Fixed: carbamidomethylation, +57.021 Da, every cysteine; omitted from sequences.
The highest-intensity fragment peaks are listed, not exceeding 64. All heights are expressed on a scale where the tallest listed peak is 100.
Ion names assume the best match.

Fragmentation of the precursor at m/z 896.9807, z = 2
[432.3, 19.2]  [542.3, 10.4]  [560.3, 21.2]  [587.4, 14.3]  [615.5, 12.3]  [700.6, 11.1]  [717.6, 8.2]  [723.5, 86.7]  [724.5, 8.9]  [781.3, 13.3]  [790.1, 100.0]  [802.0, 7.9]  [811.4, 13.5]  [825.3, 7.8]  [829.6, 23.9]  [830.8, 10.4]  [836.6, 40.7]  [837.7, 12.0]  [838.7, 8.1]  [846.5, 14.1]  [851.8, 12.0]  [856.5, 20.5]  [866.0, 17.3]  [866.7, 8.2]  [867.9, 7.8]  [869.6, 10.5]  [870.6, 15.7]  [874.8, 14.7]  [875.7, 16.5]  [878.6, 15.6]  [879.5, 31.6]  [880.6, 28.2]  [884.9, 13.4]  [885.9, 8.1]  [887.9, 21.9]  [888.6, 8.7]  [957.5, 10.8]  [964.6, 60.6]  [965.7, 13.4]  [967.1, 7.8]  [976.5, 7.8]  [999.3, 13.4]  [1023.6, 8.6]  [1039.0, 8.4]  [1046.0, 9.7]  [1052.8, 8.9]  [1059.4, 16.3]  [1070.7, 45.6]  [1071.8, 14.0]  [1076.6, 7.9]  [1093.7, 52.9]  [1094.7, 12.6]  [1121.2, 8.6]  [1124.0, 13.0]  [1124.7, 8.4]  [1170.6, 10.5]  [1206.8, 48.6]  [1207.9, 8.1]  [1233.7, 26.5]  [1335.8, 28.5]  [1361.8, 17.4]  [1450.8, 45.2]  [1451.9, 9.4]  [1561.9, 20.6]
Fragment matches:
432.3 y4
560.3 y5 +Q
723.5 y6 +Y
836.6 y7 +I
964.6 y8 +Q
1093.7 y9 +E
1206.8 y10 +L
1335.8 y11 +E
1450.8 y12 +D
790.1 y13 2+ +K
846.5 y14 2+ +L
587.4 b5
700.6 b6 +L
829.6 b7 +E
957.5 b8 +Q
1070.7 b9 +I
1233.7 b10 +Y
1361.8 b11 +Q
1561.9 b13 +TV
1076.6 y9-NH3
811.4 b7-H2O
724.5 y6 isotope
830.8 b7 isotope
837.7 y7 isotope
965.7 y8 isotope
1071.8 b9 isotope
1094.7 y9 isotope
1207.9 y10 isotope
1451.9 y12 isotope
Interpretation: TLKDELEQIYQTVGR (good)
Modifications: none
Calculated monoisotopic mass: 1791.9367 Da
Mass error: +5.7 ppm
Explained intensity: 64%
Bonds covered: 12 of 14
From protein: Phosphoglucomutase (pgcA, Q99RE2)
Location: 425-439
Protein's organism: Staphylococcus aureus
Neutral mass: 1791.947 Da

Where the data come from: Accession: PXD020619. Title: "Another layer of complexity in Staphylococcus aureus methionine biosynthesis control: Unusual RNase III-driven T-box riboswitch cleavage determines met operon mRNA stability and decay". The sample is from Staphylococcus aureus subsp. aureus str. Newman. Sample details: strain: Newman; material: cells; medium: chemically defined medium without methionine; treatment: methionine addition after methionine deprivation; dose: 10 mM methionine; time: 60 min after methionine addition; method: Orbitrap Elite, label-free. The digestion used trypsin. Note that fragmentation was by CID. Expect fragment mass errors of up to 0.5 m/z.